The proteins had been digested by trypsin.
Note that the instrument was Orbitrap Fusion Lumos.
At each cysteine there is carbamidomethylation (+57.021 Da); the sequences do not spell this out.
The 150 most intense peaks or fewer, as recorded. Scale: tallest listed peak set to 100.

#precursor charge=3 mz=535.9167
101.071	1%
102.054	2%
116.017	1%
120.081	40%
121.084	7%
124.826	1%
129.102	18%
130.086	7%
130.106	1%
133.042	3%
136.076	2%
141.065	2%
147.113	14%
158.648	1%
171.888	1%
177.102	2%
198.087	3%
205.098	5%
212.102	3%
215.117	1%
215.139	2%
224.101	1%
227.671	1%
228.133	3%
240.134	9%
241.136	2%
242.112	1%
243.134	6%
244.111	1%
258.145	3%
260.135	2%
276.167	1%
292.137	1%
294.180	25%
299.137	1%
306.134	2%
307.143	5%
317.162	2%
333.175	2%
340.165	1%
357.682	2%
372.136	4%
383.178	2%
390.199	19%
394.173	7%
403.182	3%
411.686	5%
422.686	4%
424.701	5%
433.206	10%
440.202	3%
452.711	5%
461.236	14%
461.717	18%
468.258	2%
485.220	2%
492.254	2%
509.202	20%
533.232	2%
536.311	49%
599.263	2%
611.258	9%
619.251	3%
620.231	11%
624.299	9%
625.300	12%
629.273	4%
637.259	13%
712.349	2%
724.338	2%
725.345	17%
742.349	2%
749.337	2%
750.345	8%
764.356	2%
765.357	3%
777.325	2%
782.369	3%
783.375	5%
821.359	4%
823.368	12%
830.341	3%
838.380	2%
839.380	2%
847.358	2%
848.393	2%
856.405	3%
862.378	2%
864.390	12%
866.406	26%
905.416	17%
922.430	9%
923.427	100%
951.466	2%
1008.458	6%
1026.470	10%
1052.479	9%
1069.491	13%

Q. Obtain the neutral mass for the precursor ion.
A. Applying (m/z − 1.00728) × 3 yields 1604.728 Da.

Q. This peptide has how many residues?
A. Peptide length = 13 residues.

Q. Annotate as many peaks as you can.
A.
- 147.113: y1
- 307.143: y2
- 394.173: y3
- 509.202: y4
- 637.259: y5
- 750.345: y6
- 864.390: y7
- 258.145: b2
- 629.273: b5
- 742.349: b6
- 856.405: b7
- 129.102: y1-H2O
- 130.086: y1-NH3
- 619.251: y5-H2O
- 620.231: y5-NH3
- 847.358: y7-NH3
- 240.134: b2-H2O
- 611.258: b5-H2O
- 306.134: b5-H2O 2+
- 724.338: b6-H2O
- 838.380: b7-H2O
- 839.380: b7-NH3
- 951.466: b8-H2O
- 102.054: a1
- 372.136: int(PNC)
- 485.220: int(PNCL)
- 599.263: int(PNCLN)
- 712.349: int(PNCLNL)
- 101.071: Q immonium
- 133.042: C(cam) immonium
- 130.106: y1-H2O isotope
- 241.136: b2-H2O isotope

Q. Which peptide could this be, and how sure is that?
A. EKPNCLNLQDSCK (almost certain, 99%)

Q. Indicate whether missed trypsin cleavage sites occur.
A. No.